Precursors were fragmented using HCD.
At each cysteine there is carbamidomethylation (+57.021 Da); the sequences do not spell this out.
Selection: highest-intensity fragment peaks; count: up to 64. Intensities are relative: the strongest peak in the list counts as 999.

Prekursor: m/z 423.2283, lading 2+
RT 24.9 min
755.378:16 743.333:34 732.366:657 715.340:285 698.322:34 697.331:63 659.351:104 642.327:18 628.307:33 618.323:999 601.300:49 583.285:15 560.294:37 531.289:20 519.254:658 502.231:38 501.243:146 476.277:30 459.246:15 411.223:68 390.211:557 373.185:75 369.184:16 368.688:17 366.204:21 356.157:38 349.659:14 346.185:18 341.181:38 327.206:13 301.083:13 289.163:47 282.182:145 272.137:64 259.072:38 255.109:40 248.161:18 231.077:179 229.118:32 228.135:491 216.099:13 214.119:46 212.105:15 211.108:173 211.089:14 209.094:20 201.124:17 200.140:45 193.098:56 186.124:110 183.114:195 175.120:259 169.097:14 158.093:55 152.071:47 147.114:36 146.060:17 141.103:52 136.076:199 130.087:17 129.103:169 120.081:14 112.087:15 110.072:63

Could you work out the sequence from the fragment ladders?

With a charge of 2+, the precursor at m/z 423.2283 amounts to 844.442 Da as a neutral molecule.

y ladder (C-terminus first), start = water + proton (19.018):
y1 175.120: +156.102 = R
y2 289.163: +114.043 = N
y3 390.211: +101.048 = T
y4 519.254: +129.043 = E
y5 618.323: +99.069 = V
y6 732.366: +114.043 = N
End of the y ladder to MH+: 113.08 = L/I

Start at 1.007 (a proton) and follow the b series from the N-terminus:
b2 228.135: +227.128 = a gap that may be A + R, or L/I + N, or Q + V (this step gives no order)
b3 327.206: +99.071 = V

INVETNR, calculated mass 844.440 Da, is the peptide that was matched. The mass differences alone cannot distinguish L from I.

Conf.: 0.99
Ion assignments: 112.09 R-NH3 immonium | 158.09 y1-NH3 | 175.12 y1 | 186.12 int. NV-CO | 200.14 a2 | 201.12 int. VE-CO | 211.11 b2-NH3 | 214.12 int. NV | 216.10 int. TN | 228.14 b2 | 229.12 int. VE | 272.14 y2-NH3 | 289.16 y2 | 327.21 b3 | 373.19 y3-NH3 | 390.21 y3 | 501.24 y4-H2O | 502.23 y4-NH3 | 519.25 y4 | 601.30 y5-NH3 | 618.32 y5 | 715.34 y6-NH3 | 732.37 y6